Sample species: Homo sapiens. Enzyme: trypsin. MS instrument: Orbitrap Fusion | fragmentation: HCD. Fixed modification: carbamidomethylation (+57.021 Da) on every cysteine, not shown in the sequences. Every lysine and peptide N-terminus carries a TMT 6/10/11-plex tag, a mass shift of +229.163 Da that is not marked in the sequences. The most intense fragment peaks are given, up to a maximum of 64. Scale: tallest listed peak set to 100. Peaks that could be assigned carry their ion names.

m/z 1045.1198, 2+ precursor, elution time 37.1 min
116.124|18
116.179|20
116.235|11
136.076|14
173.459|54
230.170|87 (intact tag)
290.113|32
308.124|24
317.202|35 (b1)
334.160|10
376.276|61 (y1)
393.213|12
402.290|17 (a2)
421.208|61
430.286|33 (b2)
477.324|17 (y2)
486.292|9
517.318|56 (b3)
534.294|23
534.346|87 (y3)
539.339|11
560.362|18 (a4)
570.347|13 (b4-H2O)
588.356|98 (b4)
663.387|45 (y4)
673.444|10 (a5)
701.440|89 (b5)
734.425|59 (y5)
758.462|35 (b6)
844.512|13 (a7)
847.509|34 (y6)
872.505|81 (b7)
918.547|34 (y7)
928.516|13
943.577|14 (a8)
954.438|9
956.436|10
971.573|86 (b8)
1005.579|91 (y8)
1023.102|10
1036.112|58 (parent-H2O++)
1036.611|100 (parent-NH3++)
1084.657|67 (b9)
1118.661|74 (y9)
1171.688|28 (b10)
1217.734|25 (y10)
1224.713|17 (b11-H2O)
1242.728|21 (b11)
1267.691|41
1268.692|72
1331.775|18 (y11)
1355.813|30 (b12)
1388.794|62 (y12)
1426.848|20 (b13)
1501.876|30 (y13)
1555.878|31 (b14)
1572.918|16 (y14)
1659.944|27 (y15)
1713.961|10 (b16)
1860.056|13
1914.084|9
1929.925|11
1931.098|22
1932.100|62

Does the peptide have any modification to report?
None to report.

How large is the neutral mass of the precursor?
2088.225 Da, i.e. (m/z − 1.00728) × 2.

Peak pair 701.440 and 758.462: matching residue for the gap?
The match is glycine (G): gap 57.022, residue mass 57.021.

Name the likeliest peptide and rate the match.
SLSALGNVISALAEGTK, probability 99%

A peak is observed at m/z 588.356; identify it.
The ion observed at m/z 588.356 is b4. It represents the first 4 residues (SLSA), charge 1+.

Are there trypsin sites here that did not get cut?
None were missed.